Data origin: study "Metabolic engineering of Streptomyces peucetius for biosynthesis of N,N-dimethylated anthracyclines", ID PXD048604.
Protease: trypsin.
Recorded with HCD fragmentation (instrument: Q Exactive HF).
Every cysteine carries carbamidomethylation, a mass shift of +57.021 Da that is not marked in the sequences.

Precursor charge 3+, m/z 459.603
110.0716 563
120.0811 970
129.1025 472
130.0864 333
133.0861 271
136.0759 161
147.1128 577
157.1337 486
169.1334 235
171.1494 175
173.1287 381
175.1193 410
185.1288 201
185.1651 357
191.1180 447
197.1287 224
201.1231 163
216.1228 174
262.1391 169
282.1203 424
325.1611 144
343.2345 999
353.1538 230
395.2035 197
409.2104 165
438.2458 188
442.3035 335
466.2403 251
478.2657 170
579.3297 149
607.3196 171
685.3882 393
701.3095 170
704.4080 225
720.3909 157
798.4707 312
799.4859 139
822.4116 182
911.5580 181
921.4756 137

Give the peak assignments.
147.1128 is y1 +K, 343.2345 is y3 +PV, 442.3035 is y4 +V, 685.3882 is y7 +GAD, 798.4707 is y8 +L, 911.5580 is y9 +L, 185.1288 is b2 +IA, 466.2403 is b5 +SGH, 579.3297 is b6 +L, 129.1025 is y1-H2O, 130.0864 is y1-NH3, 157.1337 is a2, 438.2458 is a5, 282.1203 is int(SGH), 395.2035 is int(SGHL), 110.0716 is imm(H)

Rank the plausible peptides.
IASGHLLGADVPVK
Match confidence: confident

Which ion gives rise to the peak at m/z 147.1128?
mz=147.1128; ion=y1; description=the last residue (K), charge 1+

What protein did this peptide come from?
Malate dehydrogenase (mdh, A0ABY6IAB7), residues 25 to 38.

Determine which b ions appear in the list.
b2, b5 and b6.